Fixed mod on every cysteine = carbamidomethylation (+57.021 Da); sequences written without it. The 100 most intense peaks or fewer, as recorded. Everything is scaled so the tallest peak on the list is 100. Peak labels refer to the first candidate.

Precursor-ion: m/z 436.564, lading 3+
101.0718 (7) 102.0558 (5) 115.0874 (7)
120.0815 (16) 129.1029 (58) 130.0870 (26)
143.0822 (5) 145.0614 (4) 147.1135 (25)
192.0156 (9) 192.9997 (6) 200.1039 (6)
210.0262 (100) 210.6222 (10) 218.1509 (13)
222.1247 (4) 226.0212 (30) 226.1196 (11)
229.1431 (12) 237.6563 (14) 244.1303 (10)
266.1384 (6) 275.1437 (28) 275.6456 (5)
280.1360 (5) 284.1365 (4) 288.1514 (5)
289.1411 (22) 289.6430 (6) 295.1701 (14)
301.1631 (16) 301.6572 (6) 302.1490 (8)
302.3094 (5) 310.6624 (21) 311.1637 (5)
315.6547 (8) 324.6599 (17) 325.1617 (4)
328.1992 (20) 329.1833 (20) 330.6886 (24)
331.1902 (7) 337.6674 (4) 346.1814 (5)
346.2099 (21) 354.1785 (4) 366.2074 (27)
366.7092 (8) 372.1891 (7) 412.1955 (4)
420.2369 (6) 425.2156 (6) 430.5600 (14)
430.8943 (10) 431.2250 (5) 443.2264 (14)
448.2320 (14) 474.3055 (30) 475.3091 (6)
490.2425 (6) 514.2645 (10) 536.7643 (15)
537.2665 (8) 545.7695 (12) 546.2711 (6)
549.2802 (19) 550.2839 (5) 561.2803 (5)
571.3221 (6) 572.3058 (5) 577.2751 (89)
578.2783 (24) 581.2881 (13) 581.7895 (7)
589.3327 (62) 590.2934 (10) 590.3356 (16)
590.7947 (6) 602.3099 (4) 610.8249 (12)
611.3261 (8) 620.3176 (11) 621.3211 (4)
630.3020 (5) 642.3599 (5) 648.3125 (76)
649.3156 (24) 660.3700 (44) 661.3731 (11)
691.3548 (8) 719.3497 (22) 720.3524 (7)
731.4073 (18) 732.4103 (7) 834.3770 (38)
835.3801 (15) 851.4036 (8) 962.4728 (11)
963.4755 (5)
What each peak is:
147.1135: y1
218.1509: y2
346.2099: y3
474.3055: y4
237.6563: y4^2+
589.3327: y5
295.1701: y5^2+
660.3700: y6
330.6886: y6^2+
731.4073: y7
366.2074: y7^2+
610.8249: y11^2+
145.0614: b2
301.1631: b3
448.2320: b4
577.2751: b5
289.1411: b5^2+
648.3125: b6
324.6599: b6^2+
719.3497: b7
834.3770: b8
962.4728: b9
545.7695: b10^2+
581.2881: b11^2+
129.1029: y1-18
130.0870: y1-17
328.1992: y3-18
329.1833: y3-17
229.1431: y4-17^2+
571.3221: y5-18
572.3058: y5-17
642.3599: y6-18
602.3099: y11-17^2+
284.1365: b3-17
280.1360: b5-18^2+
630.3020: b6-18
315.6547: b6-18^2+
536.7643: b10-18^2+
420.2369: a4
549.2802: a5
620.3176: a6
691.3548: a7
430.5600: precursor-18^3+
115.0874: int AA-28
143.0822: int AA
200.1039: int QA
244.1303: int DK
372.1891: int DKQ
443.2264: int ADKQ
490.2425: int GRFE
101.0718: immonium Q
102.0558: immonium E
120.0815: immonium F
289.6430: b5^2+ isotope
325.1617: b6^2+ isotope
331.1902: y6^2+ isotope
366.7092: y7^2+ isotope
430.8943: precursor-18^3+ isotope
431.2250: precursor-18^3+ 2nd isotope
475.3091: y4 isotope
537.2665: b10-18^2+ isotope
546.2711: b10^2+ isotope
550.2839: a5 isotope
578.2783: b5 isotope
581.7895: b11^2+ isotope
590.3356: y5 isotope
611.3261: y11^2+ isotope
621.3211: a6 isotope
649.3156: b6 isotope
661.3731: y6 isotope
720.3524: b7 isotope
732.4103: y7 isotope
835.3801: b8 isotope
963.4755: b9 isotope
Top hit: SGRFEAADKQAK
Posterior probability: 99%
Formula: C55H90N18O19 | Monoisotopic mass: 1306.6630 Da | Bond coverage: 11 of 11 | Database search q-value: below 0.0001 | From protein: Protein-arginine deiminase (PADI6, A0AAA9TGP5) | Location: 127-138 | Measured neutral mass: 1306.670 Da | Order not fixed by the main ion series: none

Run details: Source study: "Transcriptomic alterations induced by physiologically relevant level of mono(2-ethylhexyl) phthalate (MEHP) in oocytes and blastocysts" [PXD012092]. This one is from Bos taurus. The sample: material: in vitro matured oocytes (pool of 200). Proteins were cut into peptides with trypsin. The data come from Q Exactive.